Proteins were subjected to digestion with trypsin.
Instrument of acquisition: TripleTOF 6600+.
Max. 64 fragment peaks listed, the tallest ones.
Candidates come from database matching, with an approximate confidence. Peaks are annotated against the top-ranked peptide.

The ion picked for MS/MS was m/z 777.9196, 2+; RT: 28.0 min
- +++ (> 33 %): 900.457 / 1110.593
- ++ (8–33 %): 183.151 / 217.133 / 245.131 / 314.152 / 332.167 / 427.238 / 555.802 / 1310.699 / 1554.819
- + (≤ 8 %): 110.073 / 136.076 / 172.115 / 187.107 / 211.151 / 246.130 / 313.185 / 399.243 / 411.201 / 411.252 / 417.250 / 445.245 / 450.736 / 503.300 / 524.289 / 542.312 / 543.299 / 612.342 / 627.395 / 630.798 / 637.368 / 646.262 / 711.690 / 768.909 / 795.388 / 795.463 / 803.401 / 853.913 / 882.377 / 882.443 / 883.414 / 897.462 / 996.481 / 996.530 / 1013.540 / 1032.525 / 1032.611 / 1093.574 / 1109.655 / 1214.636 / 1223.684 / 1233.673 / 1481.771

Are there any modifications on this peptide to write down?
Negative.

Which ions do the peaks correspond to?
503.30 (y4), 803.40 (y7), 900.46 (y8), 450.74 (y8(2+)), 1013.54 (y9), 1110.59 (y10), 555.80 (y10(2+)), 1223.68 (y11), 612.34 (y11(2+)), 1310.70 (y12), 245.13 (b2), 332.17 (b3), 445.25 (b4), 882.44 (y8-18), 883.41 (y8-17), 996.53 (y9-17), 1093.57 (y10-17), 314.15 (b3-18), 427.24 (b4-18), 524.29 (b5-18), 637.37 (b6-18), 217.13 (a2), 768.91 (precursor-18(2+))

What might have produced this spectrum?
MISLPIPNADTINR
Chance of being right: 99%

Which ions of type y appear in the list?
y4, y7, y8, y9, y10, y11 and y12.

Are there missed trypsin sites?
No site was missed.